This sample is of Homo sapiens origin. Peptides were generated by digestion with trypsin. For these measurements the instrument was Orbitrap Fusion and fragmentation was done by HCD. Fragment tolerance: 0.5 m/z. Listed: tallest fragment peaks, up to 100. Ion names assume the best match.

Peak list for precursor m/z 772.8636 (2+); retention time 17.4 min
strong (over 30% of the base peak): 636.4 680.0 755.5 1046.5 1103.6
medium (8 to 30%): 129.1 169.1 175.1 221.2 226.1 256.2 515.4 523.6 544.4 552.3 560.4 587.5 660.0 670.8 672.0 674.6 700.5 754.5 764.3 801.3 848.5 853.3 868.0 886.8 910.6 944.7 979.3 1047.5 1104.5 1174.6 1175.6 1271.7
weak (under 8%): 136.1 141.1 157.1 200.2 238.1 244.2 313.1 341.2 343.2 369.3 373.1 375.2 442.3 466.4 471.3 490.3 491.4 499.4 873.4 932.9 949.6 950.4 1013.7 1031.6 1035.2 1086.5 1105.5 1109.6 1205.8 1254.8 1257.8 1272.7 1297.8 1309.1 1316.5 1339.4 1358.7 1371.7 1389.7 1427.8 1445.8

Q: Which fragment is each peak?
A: 169.1 (b2-H2O), 175.1 (y1), 244.2 (y2-H2O), 256.2 (b3-H2O), 343.2 (a4), 375.2 (y3), 442.3 (b5), 466.4 (y8-H2O^2), 471.3 (a6), 490.3 (y4), 499.4 (b6), 552.3 (y10^2), 636.4 (y12^2), 670.8 (y13-H2O^2), 680.0 (y13^2), 764.3 (precursor-H2O^2), 848.5 (y7), 949.6 (y8), 1046.5 (y9), 1047.5 (y9 13C), 1086.5 (y10-NH3), 1103.6 (y10), 1104.5 (y10 13C), 1174.6 (y11), 1175.6 (y11 13C), 1271.7 (y12), 1272.7 (y12 13C), 1358.7 (y13), 1445.8 (y14)

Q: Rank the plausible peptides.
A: VSSPAGPTEDNDLSR
Assignment confidence: 99%
Other contenders: none found

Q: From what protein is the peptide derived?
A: Partner and localizer of BRCA2 (PALB2, Q86YC2), residues 487 to 501.

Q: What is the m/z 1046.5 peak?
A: The peak at m/z 1046.5 comes from y9, that is, the last 9 residues (PTEDNDLSR), charge 1+.

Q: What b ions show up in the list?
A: b5 and b6.